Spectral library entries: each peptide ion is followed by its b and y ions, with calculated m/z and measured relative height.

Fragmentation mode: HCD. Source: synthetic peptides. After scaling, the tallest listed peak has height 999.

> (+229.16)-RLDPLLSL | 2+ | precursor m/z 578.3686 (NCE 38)
132.102 166 y(1)
219.134 472 y(2)
332.218 55 y(3)
356.221 277 b(4)²⁺
386.271 83 b(1)
412.763 749 b(5)²⁺
469.305 555 b(6)²⁺
512.821 250 b(7)²⁺
542.355 111 y(5)
614.382 999 b(3)
711.435 28 b(4)
824.519 305 b(5)
937.603 111 b(6)

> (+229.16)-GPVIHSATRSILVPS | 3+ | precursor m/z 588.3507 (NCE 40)
203.103 999 y(2)
287.192 110 b(1)
302.171 20 y(3)
367.232 60 b(5)²⁺
384.244 20 b(2)
410.748 30 b(6)²⁺
446.266 20 b(7)²⁺
483.313 519 b(3)
496.790 20 b(8)²⁺
574.841 110 b(9)²⁺
596.397 280 b(4)
615.371 10 y(6)
618.357 220 b(10)²⁺
674.899 490 b(11)²⁺
731.441 490 b(12)²⁺
733.456 30 b(5)
780.975 50 b(13)²⁺
943.557 20 y(9)
992.573 10 b(8)
1030.589 50 y(10)
1379.801 10 y(13)

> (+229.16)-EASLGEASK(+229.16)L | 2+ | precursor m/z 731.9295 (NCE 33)
359.213 999 b(1)
430.250 599 b(2)
489.360 250 y(2)
517.282 659 b(3)
576.392 390 y(3)
630.366 599 b(4)
647.429 629 y(4)
666.382 929 b(9)²⁺
687.387 270 b(5)
776.472 170 y(5)
816.430 549 b(6)
833.493 849 y(6)
887.467 240 b(7)
946.577 260 y(7)
974.499 170 b(8)
1033.609 390 y(8)
1104.646 460 y(9)

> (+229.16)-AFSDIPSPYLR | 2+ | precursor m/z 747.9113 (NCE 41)
175.119 360 y(1)
288.203 50 y(2)
301.207 370 b(1)
448.276 100 b(2)
451.266 10 y(3)
535.308 70 b(3)
548.319 110 y(4)
635.351 30 y(5)
650.335 999 b(4)
732.404 200 y(6)
763.419 300 b(5)
845.488 549 y(7)
860.472 40 b(6)
947.504 90 b(7)
960.515 20 y(8)
1047.547 40 y(9)
1194.615 50 y(10)

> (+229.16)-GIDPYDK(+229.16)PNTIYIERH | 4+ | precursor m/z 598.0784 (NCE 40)
156.077 100 y(1)
287.192 70 b(1)
312.178 60 y(2)
359.188 30 y(5)²⁺
400.276 130 b(2)
441.220 120 y(3)
515.303 999 b(3)
554.305 170 y(4)
612.355 190 b(4)
624.355 589 b(7)²⁺
672.882 20 b(8)²⁺
717.368 480 y(5)
729.903 130 b(9)²⁺
750.430 40 y(10)²⁺
775.419 20 b(5)
780.427 60 b(10)²⁺
807.944 30 y(11)²⁺
830.452 70 y(6)
836.969 20 b(11)²⁺
890.446 200 b(6)
931.500 40 y(7)
1045.542 40 y(8)
1142.595 30 y(9)

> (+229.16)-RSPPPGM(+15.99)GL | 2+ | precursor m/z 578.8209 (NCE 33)
132.102 100 y(1)
189.123 300 y(2)
334.208 410 b(4)²⁺
336.159 150 y(3)
382.734 370 b(5)²⁺
386.271 420 b(1)
411.245 260 b(6)²⁺
473.303 799 b(2)
484.763 999 b(7)²⁺
513.274 440 b(8)²⁺
587.286 350 y(6)
667.409 110 b(4)
684.339 939 y(7)
771.371 50 y(8)
821.483 200 b(6)

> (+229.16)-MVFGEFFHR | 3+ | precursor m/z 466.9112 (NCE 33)
156.593 70 y(2)²⁺
175.119 290 y(1)
230.127 100 y(3)²⁺
303.661 190 y(4)²⁺
312.178 390 y(2)
361.211 370 b(1)
368.182 20 y(5)²⁺
396.693 60 y(6)²⁺
459.246 649 y(3)
460.279 999 b(2)
470.227 30 y(7)²⁺
606.315 569 y(4)
607.348 340 b(3)
664.369 430 b(4)
735.357 130 y(5)
792.379 300 y(6)
793.412 549 b(5)
939.447 40 y(7)
940.480 90 b(6)

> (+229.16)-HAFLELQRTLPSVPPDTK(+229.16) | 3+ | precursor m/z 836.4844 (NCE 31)
345.205 121 y(4)²⁺
367.229 212 b(1)
376.276 545 y(1)
393.732 515 y(5)²⁺
438.266 121 b(2)
477.323 575 y(2)
535.308 61 y(8)²⁺
585.335 61 b(3)
592.350 61 y(3)
612.856 121 b(8)²⁺
642.374 61 y(10)²⁺
663.380 91 b(9)²⁺
689.403 182 y(4)
698.419 61 b(4)
719.922 272 b(10)²⁺
720.425 182 y(11)²⁺
768.448 91 b(11)²⁺
786.456 999 y(5)
811.964 182 b(12)²⁺
827.461 726 b(5)
840.996 121 y(13)²⁺
861.499 424 b(13)²⁺
885.524 91 y(6)
905.517 61 y(14)²⁺
910.025 121 b(14)²⁺
962.059 91 y(15)²⁺
1016.065 484 b(16)²⁺
1035.594 242 y(16)²⁺
1069.609 212 y(8)
1071.112 303 y(17)²⁺
1438.837 61 b(10)
1721.990 91 b(13)

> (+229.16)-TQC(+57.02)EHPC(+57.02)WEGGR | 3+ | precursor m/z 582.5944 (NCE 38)
175.119 100 y(1)
232.140 10 y(2)
289.162 260 y(3)
331.218 60 b(1)
382.661 40 y(6)²⁺
418.204 150 y(4)
431.187 529 y(7)²⁺
443.208 350 b(5)²⁺
459.276 190 b(2)
491.734 30 b(6)²⁺
499.717 50 y(8)²⁺
571.750 80 b(7)²⁺
604.284 430 y(5)
619.307 250 b(3)
664.789 20 b(8)²⁺
729.311 40 b(9)²⁺
748.350 829 b(4)
757.821 20 b(10)²⁺
764.314 420 y(6)
786.332 20 b(11)²⁺
861.367 999 y(7)
885.409 270 b(5)
998.426 40 y(8)
1127.469 10 y(9)

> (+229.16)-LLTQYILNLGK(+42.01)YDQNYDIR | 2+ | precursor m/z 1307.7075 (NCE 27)
175.119 180 y(1)
288.203 999 y(2)
343.254 200 b(1)
403.230 80 y(3)
456.338 280 b(2)
557.386 180 b(3)
566.293 50 y(4)
680.336 70 y(5)
685.445 230 b(4)
808.395 509 y(6)
848.508 300 b(5)
923.422 130 y(7)
961.592 370 b(6)
1074.676 320 b(7)
1086.485 140 y(8)
1106.596 10 b(16)²⁺
1188.719 200 b(8)
1256.591 60 y(9)
1301.803 310 b(9)
1313.612 350 y(10)
1358.824 60 b(10)
1426.696 90 y(11)
1528.930 70 b(11)
1540.739 140 y(12)
1653.823 90 y(13)
1766.907 30 y(14)
1807.020 60 b(13)
1929.970 20 y(15)

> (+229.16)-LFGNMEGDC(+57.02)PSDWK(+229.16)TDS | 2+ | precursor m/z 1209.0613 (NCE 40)
343.254 999 b(1)
490.323 350 b(2)
547.344 240 b(3)
661.387 559 b(4)
679.382 250 y(4)
792.428 180 b(5)
865.462 370 y(5)
921.470 150 b(6)
978.492 50 b(7)
980.489 60 y(6)
1067.521 20 y(7)
1093.519 260 b(8)
1164.573 80 y(8)
1253.549 40 b(9)
1324.604 50 y(9)
1552.661 30 b(12)